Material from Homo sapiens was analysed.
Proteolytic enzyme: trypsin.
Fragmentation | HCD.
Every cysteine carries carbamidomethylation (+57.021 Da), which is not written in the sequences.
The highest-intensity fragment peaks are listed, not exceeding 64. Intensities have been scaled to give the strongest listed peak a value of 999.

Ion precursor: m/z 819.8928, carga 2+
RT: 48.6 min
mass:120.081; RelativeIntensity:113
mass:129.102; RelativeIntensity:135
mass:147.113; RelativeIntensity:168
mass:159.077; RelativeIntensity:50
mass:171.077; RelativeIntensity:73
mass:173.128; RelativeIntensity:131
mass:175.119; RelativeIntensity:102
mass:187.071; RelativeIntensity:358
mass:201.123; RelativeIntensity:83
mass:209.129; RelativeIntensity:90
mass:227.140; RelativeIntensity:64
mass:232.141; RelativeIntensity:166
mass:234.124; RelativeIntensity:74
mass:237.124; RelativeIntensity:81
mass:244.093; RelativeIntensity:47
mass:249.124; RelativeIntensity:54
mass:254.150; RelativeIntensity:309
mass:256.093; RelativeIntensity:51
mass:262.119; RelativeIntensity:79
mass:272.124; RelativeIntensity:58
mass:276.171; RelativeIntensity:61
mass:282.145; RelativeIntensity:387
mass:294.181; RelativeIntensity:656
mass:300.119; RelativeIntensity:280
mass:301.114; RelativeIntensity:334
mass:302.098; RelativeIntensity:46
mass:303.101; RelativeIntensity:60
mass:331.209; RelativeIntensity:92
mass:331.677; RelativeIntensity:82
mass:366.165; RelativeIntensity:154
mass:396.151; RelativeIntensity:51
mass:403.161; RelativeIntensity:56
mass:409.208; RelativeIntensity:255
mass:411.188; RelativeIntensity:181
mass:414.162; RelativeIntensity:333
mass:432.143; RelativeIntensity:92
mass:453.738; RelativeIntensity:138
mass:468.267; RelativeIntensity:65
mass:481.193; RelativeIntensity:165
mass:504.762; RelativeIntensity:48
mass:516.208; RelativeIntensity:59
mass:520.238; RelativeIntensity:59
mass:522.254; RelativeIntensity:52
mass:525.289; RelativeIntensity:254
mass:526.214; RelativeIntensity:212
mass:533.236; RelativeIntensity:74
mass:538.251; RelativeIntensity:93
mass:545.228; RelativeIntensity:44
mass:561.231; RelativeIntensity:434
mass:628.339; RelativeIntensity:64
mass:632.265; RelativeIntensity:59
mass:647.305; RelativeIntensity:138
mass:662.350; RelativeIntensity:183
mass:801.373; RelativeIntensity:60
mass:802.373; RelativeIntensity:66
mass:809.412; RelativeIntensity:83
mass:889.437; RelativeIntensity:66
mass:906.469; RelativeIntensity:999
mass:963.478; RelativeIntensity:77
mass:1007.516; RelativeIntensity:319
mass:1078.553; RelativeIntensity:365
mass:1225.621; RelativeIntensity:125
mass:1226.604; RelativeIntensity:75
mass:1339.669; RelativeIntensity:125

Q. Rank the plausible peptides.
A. [+42.0106]-AGENFATPFHGHVGR 0.99

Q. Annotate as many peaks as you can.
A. 175.119 [y1+] | 232.141 [y2+] | 331.209 [y3+] | 468.267 [y4+] | 525.289 [y5+] | 662.350 [y6+] | 809.412 [y7+] | 906.469 [y8+] | 453.738 [y8++] | 1007.516 [y9+] | 1078.553 [y10+] | 1225.621 [y11+] | 1339.669 [y12+] | 171.077 [b2+] | 300.119 [b3+] | 414.162 [b4+] | 561.231 [b5+] | 632.265 [b6+] | 889.437 [y8-NH3+] | 396.151 [b4-H2O+] | 272.124 [a3+] | 533.236 [a5+] | 159.077 [int(GE-CO)] | 187.071 [int(GE)] | 234.124 [int(NF-CO)] | 244.093 [int(EN)] | 262.119 [int(NF)] | 301.114 [int(GEN)] | 120.081 [F immonium]